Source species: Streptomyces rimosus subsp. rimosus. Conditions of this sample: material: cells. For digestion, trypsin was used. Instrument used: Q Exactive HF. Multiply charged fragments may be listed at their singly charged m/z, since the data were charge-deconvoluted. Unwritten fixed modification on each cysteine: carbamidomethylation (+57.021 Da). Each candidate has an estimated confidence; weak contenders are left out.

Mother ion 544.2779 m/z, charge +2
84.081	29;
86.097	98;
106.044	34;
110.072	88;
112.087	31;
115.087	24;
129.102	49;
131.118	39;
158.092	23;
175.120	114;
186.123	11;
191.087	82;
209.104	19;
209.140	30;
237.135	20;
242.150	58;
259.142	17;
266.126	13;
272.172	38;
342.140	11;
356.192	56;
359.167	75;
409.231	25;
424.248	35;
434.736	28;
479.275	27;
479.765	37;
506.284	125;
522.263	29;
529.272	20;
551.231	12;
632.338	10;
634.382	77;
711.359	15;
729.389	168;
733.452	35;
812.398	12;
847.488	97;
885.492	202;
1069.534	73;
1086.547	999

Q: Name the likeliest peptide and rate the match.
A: SDRPSPATTR
P(correct): 99%

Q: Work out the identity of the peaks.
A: 175.120 (y1); 632.338 (y6); 729.389 (y7); 885.492 (y8); 359.167 (b3); 812.398 (b8); 158.092 (y1-17); 259.142 (y2-17); 356.192 (y7-18^2+); 434.736 (y8-17^2+); 342.140 (b3-17); 112.087 (immonium R-17)

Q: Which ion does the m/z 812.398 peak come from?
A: The annotation at m/z 812.398 is b8, which stands for the first 8 residues (SDRPSPAT), charge 1+.

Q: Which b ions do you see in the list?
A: b3 and b8.

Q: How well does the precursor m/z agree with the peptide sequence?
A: Since the calculated m/z is 544.2782, the error works out to -0.5 ppm.